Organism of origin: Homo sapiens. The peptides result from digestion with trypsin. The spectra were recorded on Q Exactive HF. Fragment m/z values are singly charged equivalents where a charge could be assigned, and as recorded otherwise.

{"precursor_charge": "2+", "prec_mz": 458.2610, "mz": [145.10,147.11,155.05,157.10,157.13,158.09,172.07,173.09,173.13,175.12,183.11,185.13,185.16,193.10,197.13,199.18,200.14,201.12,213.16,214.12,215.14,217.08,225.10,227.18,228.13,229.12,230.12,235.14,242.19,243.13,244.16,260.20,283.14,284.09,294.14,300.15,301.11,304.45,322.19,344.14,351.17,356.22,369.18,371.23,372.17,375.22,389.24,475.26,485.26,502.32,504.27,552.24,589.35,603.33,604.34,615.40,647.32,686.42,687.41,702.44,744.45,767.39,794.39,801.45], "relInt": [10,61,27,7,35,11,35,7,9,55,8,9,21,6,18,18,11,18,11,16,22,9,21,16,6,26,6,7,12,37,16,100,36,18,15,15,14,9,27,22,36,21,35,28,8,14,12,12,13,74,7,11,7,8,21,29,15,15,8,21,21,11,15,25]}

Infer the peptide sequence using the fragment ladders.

Precursor at m/z 458.2610 and 2+, hence neutral mass 914.507 Da.

y ions, from the C-terminus, starting at water plus a proton (19.018):
y1 147.11: +128.09 = K
y2 260.20: +113.09 = L/I
y3 389.24: +129.04 = E
y4 502.32: +113.08 = L/I
y5 615.40: +113.08 = L/I
y6 744.45: +129.05 = E
What is left from the last y ion to MH+: 171.06 = a gap that fits G + N (order open)

b ladder, starting at 1.007 for a proton, read from the N-terminus:
b2 172.07: +171.06 = a gap that fits G + N (order open)
b3 301.11: +129.04 = E

These steps get as far as (171.06 Da)ELLELK, leaving the gaps open. L is written for L/I.

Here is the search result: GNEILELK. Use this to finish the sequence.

GN accounts for the 171.06 gap (calc. 171.064).
The whole peptide comes to 914.507 Da, against 914.507 measured.

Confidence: firm
Interpreted peaks:
| m/z | ion |
|---|---|
| 147.11 | y1 |
| 155.05 | b2-NH3 |
| 172.07 | b2 |
| 242.19 | y2-H2O |
| 260.20 | y2 |
| 284.09 | b3-NH3 |
| 301.11 | b3 |
| 356.22 | EIL internal |
| 371.23 | y3-H2O |
| 389.24 | y3 |
| 485.26 | EILE internal |
| 502.32 | y4 |
| 615.40 | y5 |
| 744.45 | y6 |